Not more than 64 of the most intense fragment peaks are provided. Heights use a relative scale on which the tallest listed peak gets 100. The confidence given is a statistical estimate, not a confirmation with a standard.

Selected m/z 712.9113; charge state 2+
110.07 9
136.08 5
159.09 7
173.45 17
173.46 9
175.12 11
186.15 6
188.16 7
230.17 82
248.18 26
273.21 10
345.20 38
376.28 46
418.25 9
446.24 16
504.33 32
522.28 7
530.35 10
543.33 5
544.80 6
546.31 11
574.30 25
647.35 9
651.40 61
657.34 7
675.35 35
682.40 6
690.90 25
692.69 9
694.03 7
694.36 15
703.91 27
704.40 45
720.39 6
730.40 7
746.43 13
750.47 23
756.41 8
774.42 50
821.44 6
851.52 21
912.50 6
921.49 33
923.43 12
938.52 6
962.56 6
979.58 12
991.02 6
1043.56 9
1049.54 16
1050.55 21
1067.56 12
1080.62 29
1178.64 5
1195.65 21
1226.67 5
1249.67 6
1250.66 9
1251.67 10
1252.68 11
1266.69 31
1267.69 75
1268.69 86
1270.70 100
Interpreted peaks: 230.17 -> cleaved tag; 345.20 -> b1; 376.28 -> y1; 418.25 -> a2; 446.24 -> b2; 504.33 -> y2; 546.31 -> a3; 574.30 -> b3; 647.35 -> a4; 651.40 -> y3; 657.34 -> b4-H2O; 675.35 -> b4; 703.91 -> p-H2O²⁺; 704.40 -> p-H2O²⁺ 13C; 746.43 -> a5; 750.47 -> y4; 756.41 -> b5-H2O; 774.42 -> b5; 851.52 -> y5; 921.49 -> b6; 962.56 -> y6-NH3; 979.58 -> y6; 1049.54 -> b7; 1050.55 -> b7 13C; 1080.62 -> y7
Putative peptide: [TMT6plex]-DTQTVFQK[TMT6plex] (confidence 99%)
Modifications: a TMT 6/10/11-plex tag on the N-terminus and a TMT 6/10/11-plex tag on K8
Monoisotopic mass: 1423.8077 Da
Mass error: +0.3 ppm
Backbone bonds with an ion: 7 of 7
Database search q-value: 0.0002
Measured neutral mass: 1423.808 Da

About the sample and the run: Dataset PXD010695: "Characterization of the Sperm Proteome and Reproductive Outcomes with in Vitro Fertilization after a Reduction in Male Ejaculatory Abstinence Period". Sample source (organism): Homo sapiens. Sample details: material: sperm from semen; clinical group: normal. The sample was digested using trypsin. The fragmentation method was HCD, and the measurements were made on Orbitrap Fusion.